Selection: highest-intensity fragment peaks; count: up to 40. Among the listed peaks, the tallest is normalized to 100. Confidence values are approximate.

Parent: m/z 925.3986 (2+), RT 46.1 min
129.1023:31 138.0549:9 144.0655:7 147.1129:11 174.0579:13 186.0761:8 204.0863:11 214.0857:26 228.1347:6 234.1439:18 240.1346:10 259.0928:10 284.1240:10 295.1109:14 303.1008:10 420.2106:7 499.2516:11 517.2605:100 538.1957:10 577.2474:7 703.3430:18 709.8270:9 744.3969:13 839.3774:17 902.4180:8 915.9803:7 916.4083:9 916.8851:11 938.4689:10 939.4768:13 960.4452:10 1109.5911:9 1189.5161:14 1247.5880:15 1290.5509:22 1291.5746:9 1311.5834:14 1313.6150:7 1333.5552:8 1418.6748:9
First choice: (ac)-MEEKTNDEQWPGESK
Confidence: 99%
Modifications: acetylation on the N-terminus; Elemental formula: C77H116N20O31S; Precursor error: -0.5 ppm; Share of listed intensity explained: 59%; Bond coverage: 11 of 14; Taxon: Nasonia vitripennis
Explained peaks:
mz,ion
129.1023,y1-18
147.1129,y1
174.0579,b1
234.1439,y2
259.0928,EE internal
284.1240,PGE internal
303.1008,b2
420.2106,y4
499.2516,y5-18
517.2605,y5
703.3430,y6
709.8270,y12^2
916.4083,precursor-18^2
916.8851,precursor-17^2
960.4452,y8
1189.5161,y10
1290.5509,y11
1333.5552,b10
1418.6748,y12

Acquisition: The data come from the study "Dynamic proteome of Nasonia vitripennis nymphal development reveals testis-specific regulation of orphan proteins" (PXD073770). The sample was prepared from Nasonia vitripennis. Protease for the digest: trypsin. The data come from Q Exactive HF.